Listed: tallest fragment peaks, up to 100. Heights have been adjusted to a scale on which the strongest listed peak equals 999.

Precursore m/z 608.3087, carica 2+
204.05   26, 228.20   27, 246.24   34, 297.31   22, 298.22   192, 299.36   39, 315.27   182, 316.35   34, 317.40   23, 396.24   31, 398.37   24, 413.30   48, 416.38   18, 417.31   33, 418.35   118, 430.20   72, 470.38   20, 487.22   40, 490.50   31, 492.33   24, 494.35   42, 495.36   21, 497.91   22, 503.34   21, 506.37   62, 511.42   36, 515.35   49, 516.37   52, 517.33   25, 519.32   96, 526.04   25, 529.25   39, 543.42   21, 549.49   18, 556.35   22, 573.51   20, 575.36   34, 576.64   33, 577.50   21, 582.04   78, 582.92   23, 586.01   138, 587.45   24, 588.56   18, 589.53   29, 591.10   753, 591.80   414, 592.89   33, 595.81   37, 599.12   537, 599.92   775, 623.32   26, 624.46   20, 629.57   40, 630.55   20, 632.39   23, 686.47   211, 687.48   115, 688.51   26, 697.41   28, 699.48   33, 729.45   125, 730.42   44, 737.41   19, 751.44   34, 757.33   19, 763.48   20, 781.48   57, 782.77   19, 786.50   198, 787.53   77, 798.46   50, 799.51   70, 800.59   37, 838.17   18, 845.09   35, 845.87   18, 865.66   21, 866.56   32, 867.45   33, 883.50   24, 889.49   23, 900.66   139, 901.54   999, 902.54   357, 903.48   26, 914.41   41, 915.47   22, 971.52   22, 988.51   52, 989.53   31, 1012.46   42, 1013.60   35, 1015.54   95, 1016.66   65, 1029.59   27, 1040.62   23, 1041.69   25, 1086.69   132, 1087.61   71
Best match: WQDGPLTTAAR - 99%
Elemental formula: C53H82N16O17; Calculated monoisotopic mass: 1214.6044 Da; Matched intensity: 40%; Bonds covered: 9 of 10; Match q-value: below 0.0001; Precursor neutral mass: 1214.603 Da; Stretches of unproven order: T8-A9
Peaks accounted for:
m/z 901.54: y9
m/z 599.12: parent-18^2
m/z 902.54: y9 isotope
m/z 786.50: y8
m/z 298.22: b2-17
m/z 315.27: b2
m/z 729.45: y7
m/z 418.35: y4
m/z 519.32: y5
m/z 787.53: y8 isotope
m/z 430.20: b3
m/z 781.48: b7-17
m/z 798.46: b7
m/z 730.42: y7 isotope
m/z 487.22: b4
m/z 246.24: y2
m/z 697.41: b6
m/z 228.20: y2-18
m/z 1029.59: y10
m/z 1041.69: b10
m/z 883.50: y9-18
m/z 632.39: y6

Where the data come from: Organisms in this study: Bathymodiolus thermophilus and Bathymodiolus azoricus. Conditions of this sample: material: gill tissue. The enzyme used for digestion was trypsin. Low-resolution MS/MS; allow 0.5 m/z on fragment masses.